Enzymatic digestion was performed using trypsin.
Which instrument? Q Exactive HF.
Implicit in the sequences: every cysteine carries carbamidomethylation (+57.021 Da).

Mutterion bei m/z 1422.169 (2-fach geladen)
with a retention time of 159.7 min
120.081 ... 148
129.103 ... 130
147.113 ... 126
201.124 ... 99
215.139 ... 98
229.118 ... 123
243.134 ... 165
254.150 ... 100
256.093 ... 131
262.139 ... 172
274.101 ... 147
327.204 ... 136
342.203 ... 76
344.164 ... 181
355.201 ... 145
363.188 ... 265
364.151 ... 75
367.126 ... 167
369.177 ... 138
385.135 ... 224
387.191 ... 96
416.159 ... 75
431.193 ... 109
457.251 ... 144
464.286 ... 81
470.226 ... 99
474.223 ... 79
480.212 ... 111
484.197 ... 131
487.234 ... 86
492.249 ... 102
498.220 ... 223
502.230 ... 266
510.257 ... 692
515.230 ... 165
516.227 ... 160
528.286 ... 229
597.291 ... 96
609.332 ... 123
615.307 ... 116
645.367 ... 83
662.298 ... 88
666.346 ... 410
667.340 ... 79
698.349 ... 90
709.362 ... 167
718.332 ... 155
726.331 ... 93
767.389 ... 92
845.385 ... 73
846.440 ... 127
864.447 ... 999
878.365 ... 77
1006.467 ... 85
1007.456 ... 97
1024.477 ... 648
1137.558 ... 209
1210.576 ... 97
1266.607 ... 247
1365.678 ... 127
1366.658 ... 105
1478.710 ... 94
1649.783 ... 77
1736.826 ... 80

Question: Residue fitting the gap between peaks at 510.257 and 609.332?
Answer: The two peaks differ by 99.075; this matches valine (V), residue mass 99.068.

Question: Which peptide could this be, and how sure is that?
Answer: VEDGTLESEFSGNLVEICPTGVFTDK (near certain, 99%)

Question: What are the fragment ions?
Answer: 120.08 [immonium F]; 129.10 [y1-H2O]; 147.11 [y1]; 201.12 [a2]; 215.14 [internal-TL]; 229.12 [b2]; 243.13 [internal-LE]; 256.09 [internal-DGT-H2O]; 262.14 [y2]; 274.10 [internal-DGT]; 327.20 [internal-NLV]; 342.20 [internal-LVE]; 355.20 [internal-PTGV]; 363.19 [y3]; 364.15 [internal-SEF]; 387.19 [internal-DGTL]; 416.16 [internal-CPTG]; 492.25 [y4-H2O]; 510.26 [y4]; 597.29 [b6-H2O]; 609.33 [y5]; 615.31 [b6]; 666.35 [y6]; 726.33 [b7-H2O]; 767.39 [y7]; 846.44 [y8-H2O]; 864.45 [y8]; 1006.47 [y9-H2O]; 1007.46 [y9-NH3]; 1024.48 [y9]; 1137.56 [y10]; 1266.61 [y11]; 1365.68 [y12]

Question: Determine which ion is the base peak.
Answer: At m/z 864.447 the ion is y8, which denotes the last 8 residues (PTGVFTDK), charge 1+.

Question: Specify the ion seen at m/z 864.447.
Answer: That peak, m/z 864.447, is y8: the last 8 residues (PTGVFTDK), charge 1+.

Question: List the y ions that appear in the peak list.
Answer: y1, y2, y3, y4, y5, y6, y7, y8, y9, y10, y11 and y12.

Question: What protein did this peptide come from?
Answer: NADH-quinone oxidoreductase (nuoG, B4EZC5, Proteus mirabilis), residues 187 to 212.